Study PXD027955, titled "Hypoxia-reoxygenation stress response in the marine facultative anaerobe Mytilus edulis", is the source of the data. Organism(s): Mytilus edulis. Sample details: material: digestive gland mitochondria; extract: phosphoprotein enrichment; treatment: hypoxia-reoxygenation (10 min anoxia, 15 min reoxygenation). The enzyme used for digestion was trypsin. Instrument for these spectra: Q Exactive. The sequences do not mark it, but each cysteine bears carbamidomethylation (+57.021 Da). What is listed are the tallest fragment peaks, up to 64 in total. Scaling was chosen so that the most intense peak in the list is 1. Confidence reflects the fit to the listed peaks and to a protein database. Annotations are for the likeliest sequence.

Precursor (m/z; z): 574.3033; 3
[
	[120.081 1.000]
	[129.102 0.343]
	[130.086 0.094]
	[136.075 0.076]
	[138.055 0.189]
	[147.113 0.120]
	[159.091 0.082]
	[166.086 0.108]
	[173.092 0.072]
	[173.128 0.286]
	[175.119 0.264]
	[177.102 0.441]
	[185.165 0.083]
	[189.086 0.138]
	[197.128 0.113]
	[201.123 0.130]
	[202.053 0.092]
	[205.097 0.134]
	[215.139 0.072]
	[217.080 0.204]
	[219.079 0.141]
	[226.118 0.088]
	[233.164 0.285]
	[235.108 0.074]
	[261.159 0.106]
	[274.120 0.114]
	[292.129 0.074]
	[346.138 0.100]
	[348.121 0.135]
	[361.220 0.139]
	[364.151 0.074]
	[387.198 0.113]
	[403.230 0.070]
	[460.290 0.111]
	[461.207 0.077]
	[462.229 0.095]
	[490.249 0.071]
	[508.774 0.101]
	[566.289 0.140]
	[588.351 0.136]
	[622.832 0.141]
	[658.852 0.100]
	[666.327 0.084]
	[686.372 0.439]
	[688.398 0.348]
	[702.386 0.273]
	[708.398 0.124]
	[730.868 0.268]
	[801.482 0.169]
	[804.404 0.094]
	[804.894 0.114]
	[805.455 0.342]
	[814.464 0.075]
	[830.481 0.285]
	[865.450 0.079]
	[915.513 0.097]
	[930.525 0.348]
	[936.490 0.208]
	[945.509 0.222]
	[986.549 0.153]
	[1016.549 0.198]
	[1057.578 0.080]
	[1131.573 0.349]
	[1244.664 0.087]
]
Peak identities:
  120.081 imm(F)
  175.119 y1
  233.164 a2
  261.159 b2
  346.138 internal-FSE-H2O
  361.220 y3
  364.151 internal-FSE
  460.290 y4
  508.774 y9 2+
  566.289 y10 2+
  588.351 y5
  622.832 y11 2+
  702.386 y6
  730.868 y13 2+
  804.404 y14 2+
  830.481 y7
  945.509 y8
  1016.549 y9
  1131.573 y10
  1244.664 y11
Proposed peptide: IFSEIDADKNQVVSR [0.99]
Modified residues: none
Explained intensity: 40%
Protein match: Sulfhydryl light chain (MEDL_67701, A0A8S3VJB0)
Location: 54-68
Stretches of unproven order: S3-E4, V13-S14